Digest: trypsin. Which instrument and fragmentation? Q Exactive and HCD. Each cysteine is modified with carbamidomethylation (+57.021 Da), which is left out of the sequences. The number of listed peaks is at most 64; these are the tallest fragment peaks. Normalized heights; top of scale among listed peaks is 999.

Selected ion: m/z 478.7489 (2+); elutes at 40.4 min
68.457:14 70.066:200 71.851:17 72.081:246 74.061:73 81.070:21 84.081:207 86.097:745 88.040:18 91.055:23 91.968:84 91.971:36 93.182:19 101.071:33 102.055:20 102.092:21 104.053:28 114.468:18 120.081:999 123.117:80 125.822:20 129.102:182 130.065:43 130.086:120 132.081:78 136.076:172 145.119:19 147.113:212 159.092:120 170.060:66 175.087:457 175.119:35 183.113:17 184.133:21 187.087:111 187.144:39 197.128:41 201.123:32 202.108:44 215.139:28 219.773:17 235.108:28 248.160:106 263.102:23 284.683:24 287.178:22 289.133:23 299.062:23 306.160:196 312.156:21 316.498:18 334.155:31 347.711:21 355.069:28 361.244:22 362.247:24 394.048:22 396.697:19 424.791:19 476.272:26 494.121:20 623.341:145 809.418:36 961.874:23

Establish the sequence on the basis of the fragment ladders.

The neutral mass calculated from the precursor m/z 478.7489 and charge 2+ is 955.483 Da.

Series: y; read from: C-terminus; start: water plus a proton (19.018):
y1 147.113: +128.095 = K
y2 248.160: +101.047 = T
y3 361.244: +113.084 = L/I
y4 476.272: +115.028 = D
y5 623.341: +147.069 = F
y6 809.418: +186.077 = W
Remaining mass between the last y ion and MH+: 147.07 = F

The spectrum is assigned to FWFDLTK, calculated mass 955.480 Da. Telling L from I takes more than these masses.

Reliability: 0.99
Annotation:
ion	m/z
y1	147.113
y2	248.160
y3	361.244
y4	476.272
y5	623.341
y6	809.418
b2	334.155
y1-H2O	129.102
y1-NH3	130.086
y6-NH3(2+)	396.697
a2	306.160
internal-LT-CO	187.144
internal-LT-H2O	197.128
internal-LT	215.139
internal-FD-CO	235.108
internal-FD	263.102
immonium T	74.061
immonium K-NH3	84.081
immonium L/I	86.097
immonium D	88.040
immonium F	120.081
immonium W	159.092